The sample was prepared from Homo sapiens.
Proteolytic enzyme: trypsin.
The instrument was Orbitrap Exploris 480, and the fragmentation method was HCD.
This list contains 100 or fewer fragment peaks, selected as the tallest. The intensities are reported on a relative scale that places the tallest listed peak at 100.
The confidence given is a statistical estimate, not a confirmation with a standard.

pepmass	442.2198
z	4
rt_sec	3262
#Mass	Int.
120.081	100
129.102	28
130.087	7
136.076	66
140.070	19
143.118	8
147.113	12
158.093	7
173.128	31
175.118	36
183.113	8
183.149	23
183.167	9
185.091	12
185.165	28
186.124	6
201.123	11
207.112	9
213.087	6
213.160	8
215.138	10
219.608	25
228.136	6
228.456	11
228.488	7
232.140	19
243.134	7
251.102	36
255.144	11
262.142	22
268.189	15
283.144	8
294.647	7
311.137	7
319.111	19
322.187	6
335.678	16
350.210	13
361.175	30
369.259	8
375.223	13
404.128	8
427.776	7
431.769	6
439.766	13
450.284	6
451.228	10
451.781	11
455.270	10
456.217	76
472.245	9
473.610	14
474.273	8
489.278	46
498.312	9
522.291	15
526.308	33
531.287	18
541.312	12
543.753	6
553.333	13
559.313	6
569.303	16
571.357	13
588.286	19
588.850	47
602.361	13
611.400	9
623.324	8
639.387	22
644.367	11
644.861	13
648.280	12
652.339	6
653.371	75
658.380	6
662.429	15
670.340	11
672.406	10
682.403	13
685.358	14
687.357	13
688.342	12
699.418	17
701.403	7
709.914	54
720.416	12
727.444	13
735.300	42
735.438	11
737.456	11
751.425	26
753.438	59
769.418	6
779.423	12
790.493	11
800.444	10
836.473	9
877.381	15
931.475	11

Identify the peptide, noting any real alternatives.
IDYEEGKMLVHFER [almost certain, 99%]

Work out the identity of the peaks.
120.081 immonium F
136.076 immonium Y
158.093 y_1-NH3
175.118 y_1
201.123 a_2
294.647 y_4^2
451.228 y_3
588.286 y_4
623.324 y_10^2
687.357 y_5
800.444 y_6
931.475 y_7
Likely co-fragmented peptide: ETSRITVLEALRHPIQVSR (5+), giving y_4 489.278, y_5 602.361, y_6 699.418, y_7 836.473